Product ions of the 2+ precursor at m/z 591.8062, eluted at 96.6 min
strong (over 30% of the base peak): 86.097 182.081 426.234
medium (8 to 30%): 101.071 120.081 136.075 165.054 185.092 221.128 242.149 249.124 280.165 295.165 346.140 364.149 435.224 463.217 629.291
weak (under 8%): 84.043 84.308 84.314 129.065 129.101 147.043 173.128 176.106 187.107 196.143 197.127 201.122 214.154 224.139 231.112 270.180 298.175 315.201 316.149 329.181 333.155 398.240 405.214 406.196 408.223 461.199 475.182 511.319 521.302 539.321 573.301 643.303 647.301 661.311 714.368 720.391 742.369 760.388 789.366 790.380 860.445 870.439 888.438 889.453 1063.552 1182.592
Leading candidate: FTDVPSIQIY
How sure: secure
Mods: none | Theoretical neutral mass: 1181.5968 Da | Mass error: +0.9 ppm | Matched intensity: 85% | Bonds covered: 7 of 9 | From protein: CLIP-associating protein 2 (CLASP2, O75122) | Observed mass: 1181.598 Da | Order not shown by the fragments: F1-T2, P5-S6
Peaks accounted for: 182.081: y1, 295.165: y2, 720.391: y6, 249.124: b2, 364.149: b3, 463.217: b4, 647.301: b6, 760.388: b7, 888.438: b8, 405.214: y3-H2O, 406.196: y3-NH3, 231.112: b2-H2O, 346.140: b3-H2O, 629.291: b6-H2O, 742.369: b7-H2O, 870.439: b8-H2O, 221.128: a2, 435.224: a4, 860.445: a8, 173.128: internal SI-CO, 185.092: internal PS, 197.127: internal VP, 201.122: internal SI, 214.154: internal IQ-CO, 242.149: internal IQ, 280.165: internal PSI-H2O, 298.175: internal PSI, 316.149: internal TDV, 329.181: internal SIQ, 426.234: internal PSIQ, 539.321: internal PSIQI, 84.043: immonium Q-NH3, 86.097: immonium L/I, 101.071: immonium Q, 120.081: immonium F, 136.075: immonium Y

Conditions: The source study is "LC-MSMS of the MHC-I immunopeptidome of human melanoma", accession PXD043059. The material is from Homo sapiens. Conditions of this sample: extract: MHC class I immunoprecipitated peptides. The peptides went into the measurement without being digested by a protease. Instrument: orbitrap.